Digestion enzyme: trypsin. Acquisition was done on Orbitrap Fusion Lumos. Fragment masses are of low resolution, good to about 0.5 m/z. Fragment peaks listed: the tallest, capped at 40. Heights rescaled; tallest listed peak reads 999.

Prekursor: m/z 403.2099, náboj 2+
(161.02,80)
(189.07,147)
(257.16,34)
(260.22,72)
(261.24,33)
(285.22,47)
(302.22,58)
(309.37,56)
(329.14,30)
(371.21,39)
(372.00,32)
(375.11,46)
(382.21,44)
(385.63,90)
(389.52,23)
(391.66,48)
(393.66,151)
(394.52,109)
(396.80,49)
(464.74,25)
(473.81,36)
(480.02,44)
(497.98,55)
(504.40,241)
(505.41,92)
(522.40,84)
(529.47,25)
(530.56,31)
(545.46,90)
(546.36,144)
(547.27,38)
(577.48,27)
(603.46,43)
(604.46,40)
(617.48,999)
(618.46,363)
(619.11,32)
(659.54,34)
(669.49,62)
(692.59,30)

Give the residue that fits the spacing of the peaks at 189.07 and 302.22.
For a gap of 113.15, the match is leucine or isoleucine (L/I), with residue mass 113.08.

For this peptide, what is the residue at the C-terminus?
The residue is lysine (K).

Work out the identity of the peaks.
{"y2": 260.22, "y4": 504.40, "y5": 617.48, "b2": 189.07, "b3": 302.22, "b5": 546.36, "b6": 659.54, "a2": 161.02, "y4 isotope": 505.41, "b5 isotope": 547.27, "y5 isotope": 618.46}

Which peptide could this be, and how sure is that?
1. GMIEDIK	0.98

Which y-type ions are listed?
y2, y4 and y5.

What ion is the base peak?
m/z 617.48 is due to y5, that is, the last 5 residues (IEDIK), charge 1+.

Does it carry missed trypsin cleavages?
Count: 0.